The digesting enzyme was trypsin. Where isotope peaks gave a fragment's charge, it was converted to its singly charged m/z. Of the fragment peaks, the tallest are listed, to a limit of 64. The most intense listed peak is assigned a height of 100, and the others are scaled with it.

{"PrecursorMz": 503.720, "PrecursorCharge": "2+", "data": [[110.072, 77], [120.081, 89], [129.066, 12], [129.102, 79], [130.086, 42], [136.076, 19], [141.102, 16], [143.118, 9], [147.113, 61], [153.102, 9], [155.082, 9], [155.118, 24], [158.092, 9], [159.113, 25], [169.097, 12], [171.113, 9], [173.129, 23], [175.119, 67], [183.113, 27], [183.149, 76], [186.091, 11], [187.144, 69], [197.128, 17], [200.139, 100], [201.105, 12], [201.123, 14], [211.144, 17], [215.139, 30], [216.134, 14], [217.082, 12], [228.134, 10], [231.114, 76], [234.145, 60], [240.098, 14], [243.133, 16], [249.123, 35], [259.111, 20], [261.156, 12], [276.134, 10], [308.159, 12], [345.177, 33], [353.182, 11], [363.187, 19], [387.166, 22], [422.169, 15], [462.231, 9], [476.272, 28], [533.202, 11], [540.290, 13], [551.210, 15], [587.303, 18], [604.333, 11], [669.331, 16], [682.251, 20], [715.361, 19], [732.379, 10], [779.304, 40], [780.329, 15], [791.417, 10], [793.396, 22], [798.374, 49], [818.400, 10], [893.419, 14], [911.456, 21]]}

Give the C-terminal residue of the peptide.
Lysine, K.

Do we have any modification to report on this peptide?
Yes. Reportable: carbamidomethylation on C6.

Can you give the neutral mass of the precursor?
From (m/z − 1.00728) × 2 we get 1005.425 Da.

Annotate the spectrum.
y1-H2O 129.102 | y1-NH3 130.086 | y1 147.113 | a2 200.139 | b2 228.134 | b3-NH3 308.159 | y3 422.169 | y4-H2O 533.202 | y4 551.210 | y5 682.251 | y6 779.304

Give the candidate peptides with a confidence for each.
NIPMEC[Carbamidomethyl]DK
Conf.: very high

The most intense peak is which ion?
The peak at m/z 200.139 belongs to a2, i.e. the first 2 residues (NI), charge 1+, minus CO.

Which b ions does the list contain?
b2.

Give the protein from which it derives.
SFRICE_014937 (SFRICE_014937, A0A2H1WXL7, Spodoptera frugiperda), residues 37 to 44 (other genes whose proteins hold it: 1).

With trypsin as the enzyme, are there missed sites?
None present.